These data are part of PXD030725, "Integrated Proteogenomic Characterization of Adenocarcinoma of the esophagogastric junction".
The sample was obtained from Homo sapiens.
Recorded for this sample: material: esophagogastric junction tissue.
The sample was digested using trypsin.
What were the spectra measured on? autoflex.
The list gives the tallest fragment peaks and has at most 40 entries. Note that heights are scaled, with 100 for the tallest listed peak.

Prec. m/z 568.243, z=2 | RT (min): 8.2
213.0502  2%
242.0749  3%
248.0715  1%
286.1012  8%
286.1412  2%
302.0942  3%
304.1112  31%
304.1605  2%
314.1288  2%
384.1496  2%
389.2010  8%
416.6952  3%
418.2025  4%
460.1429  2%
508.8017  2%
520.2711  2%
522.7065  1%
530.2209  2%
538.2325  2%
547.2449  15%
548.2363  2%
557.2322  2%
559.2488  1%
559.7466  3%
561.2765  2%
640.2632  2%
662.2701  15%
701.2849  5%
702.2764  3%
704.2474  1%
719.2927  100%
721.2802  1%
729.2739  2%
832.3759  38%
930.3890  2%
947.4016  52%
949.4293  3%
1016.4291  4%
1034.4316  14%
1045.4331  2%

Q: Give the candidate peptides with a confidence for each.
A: TSDLGDENER
ID confidence: 0.99

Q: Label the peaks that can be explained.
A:
mz,ion
286.1012,b3-H2O
302.0942,GDE internal
304.1112,b3
304.1605,y2
416.6952,y7++
418.2025,y3
530.2209,y4-NH3
547.2449,y4
662.2701,y5
701.2849,y6-H2O
719.2927,y6
832.3759,y7
947.4016,y8
1016.4291,y9-H2O
1034.4316,y9